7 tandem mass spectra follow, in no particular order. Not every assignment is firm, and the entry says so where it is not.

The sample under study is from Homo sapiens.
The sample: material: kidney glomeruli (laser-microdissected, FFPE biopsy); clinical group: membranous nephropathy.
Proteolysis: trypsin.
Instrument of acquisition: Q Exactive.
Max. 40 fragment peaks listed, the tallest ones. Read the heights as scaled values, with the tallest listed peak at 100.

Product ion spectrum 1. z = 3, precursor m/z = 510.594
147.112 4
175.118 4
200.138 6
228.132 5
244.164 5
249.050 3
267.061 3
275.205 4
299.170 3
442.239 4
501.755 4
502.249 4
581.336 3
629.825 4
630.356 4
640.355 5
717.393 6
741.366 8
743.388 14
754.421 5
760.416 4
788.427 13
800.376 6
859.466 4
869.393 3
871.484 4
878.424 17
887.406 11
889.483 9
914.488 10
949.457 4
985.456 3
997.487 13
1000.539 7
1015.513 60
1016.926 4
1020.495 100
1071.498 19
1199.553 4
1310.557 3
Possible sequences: no confident match

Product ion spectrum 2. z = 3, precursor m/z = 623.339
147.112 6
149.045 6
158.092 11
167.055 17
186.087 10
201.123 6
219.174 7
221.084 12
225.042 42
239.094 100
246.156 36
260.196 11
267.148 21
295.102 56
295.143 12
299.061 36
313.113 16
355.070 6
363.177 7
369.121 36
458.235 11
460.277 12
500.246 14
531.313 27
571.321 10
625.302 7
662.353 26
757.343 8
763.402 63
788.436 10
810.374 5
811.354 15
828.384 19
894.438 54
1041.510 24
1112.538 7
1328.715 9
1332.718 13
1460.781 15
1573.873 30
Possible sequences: no peptide assigned

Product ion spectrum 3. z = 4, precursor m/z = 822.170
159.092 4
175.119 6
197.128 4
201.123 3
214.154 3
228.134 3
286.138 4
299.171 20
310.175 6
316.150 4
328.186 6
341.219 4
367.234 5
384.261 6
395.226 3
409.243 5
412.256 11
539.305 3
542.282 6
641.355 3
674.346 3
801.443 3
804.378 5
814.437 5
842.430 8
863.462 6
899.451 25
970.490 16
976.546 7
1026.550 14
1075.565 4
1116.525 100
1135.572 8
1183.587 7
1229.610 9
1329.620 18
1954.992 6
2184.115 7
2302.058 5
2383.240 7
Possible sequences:
- PSQAC[Carbamidomethyl]LFVLSLDTLDRDQLSPQYVHNLR	0.90
Annotation:
1026.550 y_8
1135.572 y_19++
1183.587 y_20-NH3++
2383.240 y_20
175.119 y_1
1954.992 y_16
804.378 b_7
539.305 y_4
801.443 y_6

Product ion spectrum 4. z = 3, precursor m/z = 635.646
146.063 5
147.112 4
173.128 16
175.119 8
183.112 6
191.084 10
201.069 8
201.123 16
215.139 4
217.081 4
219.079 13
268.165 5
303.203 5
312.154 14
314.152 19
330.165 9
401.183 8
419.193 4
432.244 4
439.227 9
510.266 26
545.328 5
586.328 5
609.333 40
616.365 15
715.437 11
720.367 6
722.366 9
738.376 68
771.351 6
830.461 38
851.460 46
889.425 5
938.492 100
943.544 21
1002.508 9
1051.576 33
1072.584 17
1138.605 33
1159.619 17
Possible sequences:
- KDDPVTN[Deamidated]LNNAFEVAEK	0.30
- something else	0.70
Annotation:
330.165 y_3-NH3
722.366 y_6
771.351 b_7
889.425 y_8-H2O
147.112 y_1

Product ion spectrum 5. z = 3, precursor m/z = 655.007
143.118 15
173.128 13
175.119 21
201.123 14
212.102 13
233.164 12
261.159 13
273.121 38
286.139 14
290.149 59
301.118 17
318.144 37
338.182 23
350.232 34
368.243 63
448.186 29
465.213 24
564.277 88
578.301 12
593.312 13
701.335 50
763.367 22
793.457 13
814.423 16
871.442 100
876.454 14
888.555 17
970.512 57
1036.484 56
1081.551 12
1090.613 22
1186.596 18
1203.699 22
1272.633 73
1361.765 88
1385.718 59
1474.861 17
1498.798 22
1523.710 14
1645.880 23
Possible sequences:
- [Delta:H(2)C(2)]-QYFLLSSQVGLHPEYR	0.85
- something else	0.15
Annotation:
871.442 y_7
564.277 y_4
1272.633 y_11
290.149 a_2
1385.718 y_12
970.512 y_8
701.335 y_5
318.144 b_2
448.186 b_3-NH3
465.213 b_3
338.182 y_2
1645.880 y_14
1498.798 y_13
175.119 y_1
301.118 b_2-NH3
814.423 y_6
201.123 internal LS
173.128 internal LS-CO
261.159 internal FL
578.301 b_4
233.164 internal FL-CO
1081.551 y_9-NH3

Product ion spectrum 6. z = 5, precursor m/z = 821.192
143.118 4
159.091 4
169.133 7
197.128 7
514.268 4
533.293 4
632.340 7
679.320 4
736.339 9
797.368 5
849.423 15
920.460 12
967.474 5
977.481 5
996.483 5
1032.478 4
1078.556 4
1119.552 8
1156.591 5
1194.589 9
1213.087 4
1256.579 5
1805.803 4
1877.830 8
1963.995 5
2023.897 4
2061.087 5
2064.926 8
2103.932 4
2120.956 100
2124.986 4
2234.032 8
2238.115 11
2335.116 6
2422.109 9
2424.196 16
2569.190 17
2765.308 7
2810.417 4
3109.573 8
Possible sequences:
- AHNQDLGLAGSC[Carbamidomethyl]LPVFSTLPFAYC[Carbamidomethyl]NIHQVC[Carbamidomethyl]H[Carbamidomethyl]YAQR	0.20
- AHNQDLGLAGSC[Carbamidomethyl]LPVFSTLPFAYC[Carbamidomethyl]NIH[Carbamidomethyl]QVC[Carbamidomethyl]HYAQR	0.15
- something else	0.65
The fragments leave the site open.
Annotation, assuming the first:
2120.956 y_16
2569.190 y_20
849.423 b_8
920.460 b_9
736.339 b_7
2422.109 y_19
2234.032 y_17
197.128 internal PV
169.133 internal PV-CO
2765.308 y_22
977.481 b_10
1805.803 y_13
2023.897 y_15
2103.932 y_16-NH3
679.320 b_6

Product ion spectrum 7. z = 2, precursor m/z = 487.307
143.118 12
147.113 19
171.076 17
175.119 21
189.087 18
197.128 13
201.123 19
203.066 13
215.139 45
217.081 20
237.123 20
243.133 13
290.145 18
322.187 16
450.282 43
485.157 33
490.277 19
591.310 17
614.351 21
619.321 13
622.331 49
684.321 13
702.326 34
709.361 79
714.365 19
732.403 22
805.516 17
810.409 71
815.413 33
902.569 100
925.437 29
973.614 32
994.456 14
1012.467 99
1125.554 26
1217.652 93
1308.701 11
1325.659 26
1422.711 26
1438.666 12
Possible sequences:
- APK[Formyl]LLIYK	0.35
- something else	0.65
Annotation:
902.569 y_7
973.614 precursor
147.113 y_1
805.516 y_6